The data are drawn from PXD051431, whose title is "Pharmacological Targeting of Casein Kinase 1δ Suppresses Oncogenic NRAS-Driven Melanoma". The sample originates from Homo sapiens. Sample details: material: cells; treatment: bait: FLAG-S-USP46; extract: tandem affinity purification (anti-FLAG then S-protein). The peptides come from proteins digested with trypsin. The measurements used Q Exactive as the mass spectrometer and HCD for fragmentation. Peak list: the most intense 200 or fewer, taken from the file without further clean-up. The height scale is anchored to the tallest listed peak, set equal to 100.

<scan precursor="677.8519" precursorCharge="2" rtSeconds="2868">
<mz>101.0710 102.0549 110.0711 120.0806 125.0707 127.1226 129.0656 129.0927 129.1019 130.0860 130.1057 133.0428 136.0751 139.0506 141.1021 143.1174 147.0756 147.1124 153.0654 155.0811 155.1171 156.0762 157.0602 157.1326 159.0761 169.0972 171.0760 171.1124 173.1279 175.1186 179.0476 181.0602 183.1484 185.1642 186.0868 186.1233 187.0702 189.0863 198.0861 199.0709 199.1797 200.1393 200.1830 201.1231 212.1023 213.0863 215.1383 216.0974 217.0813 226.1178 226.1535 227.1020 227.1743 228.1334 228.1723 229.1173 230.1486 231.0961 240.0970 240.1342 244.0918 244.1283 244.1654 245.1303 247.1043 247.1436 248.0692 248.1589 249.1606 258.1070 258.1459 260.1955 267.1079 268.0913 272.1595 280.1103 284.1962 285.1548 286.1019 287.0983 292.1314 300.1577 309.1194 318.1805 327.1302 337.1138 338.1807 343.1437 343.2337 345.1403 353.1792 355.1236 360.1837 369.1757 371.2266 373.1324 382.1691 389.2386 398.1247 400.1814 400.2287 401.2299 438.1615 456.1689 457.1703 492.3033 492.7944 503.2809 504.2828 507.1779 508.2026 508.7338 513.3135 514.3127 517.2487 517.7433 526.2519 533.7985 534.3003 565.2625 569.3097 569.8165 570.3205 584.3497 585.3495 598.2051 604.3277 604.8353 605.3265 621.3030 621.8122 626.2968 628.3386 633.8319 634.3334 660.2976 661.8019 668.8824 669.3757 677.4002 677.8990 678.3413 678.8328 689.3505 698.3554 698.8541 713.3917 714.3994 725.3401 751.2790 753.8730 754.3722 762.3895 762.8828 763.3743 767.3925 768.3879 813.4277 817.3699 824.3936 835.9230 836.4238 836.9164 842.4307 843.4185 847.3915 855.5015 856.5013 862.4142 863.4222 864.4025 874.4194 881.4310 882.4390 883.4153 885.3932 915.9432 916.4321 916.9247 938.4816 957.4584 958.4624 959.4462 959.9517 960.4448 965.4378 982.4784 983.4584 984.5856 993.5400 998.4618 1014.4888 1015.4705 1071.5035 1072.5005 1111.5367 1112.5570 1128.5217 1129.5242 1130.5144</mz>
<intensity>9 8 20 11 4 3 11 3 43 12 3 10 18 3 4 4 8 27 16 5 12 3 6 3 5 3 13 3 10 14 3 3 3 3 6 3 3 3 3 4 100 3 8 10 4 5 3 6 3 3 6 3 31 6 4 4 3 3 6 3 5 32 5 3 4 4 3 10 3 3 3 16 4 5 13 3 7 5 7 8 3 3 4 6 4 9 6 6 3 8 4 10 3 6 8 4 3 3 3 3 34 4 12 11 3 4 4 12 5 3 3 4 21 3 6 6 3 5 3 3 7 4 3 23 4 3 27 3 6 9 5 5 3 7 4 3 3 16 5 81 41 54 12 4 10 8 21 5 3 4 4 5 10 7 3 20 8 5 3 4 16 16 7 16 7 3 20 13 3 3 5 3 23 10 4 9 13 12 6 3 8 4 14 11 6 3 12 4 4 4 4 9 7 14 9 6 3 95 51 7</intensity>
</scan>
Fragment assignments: 101.0710: Q immonium | 102.0549: E immonium | 129.0656: y1-H2O | 147.0756: y1 | 199.1797: a2 | 200.1830: a2 isotope | 226.1178: y2-H2O | 227.1020: y2-NH3 | 227.1743: b2 | 228.1334: LGG internal | 244.1283: y2 | 245.1303: y2 isotope | 284.1962: b3 | 285.1548: LGGG internal | 287.0983: GGGD internal | 400.2287: y3 | 401.2299: y3 isotope | 513.3135: y4 | 514.3127: y4 isotope | 584.3497: y5 | 585.3495: y5 isotope | 621.3030: y12²⁺ | 713.3917: y6 | 714.3994: y6 isotope | 842.4307: y7 | 957.4584: y8 | 958.4624: y8 isotope | 1014.4888: y9 | 1071.5035: y10 | 1072.5005: y10 isotope | 1128.5217: y11 | 1129.5242: y11 isotope
Candidates: {"LLGGGDEEAIRPQ": "almost certain, 99%"}
Modifications: none | Chemical formula: C57H95N17O21 | Monoisotopic mass: 1353.6888 Da | Matched intensity: 31% | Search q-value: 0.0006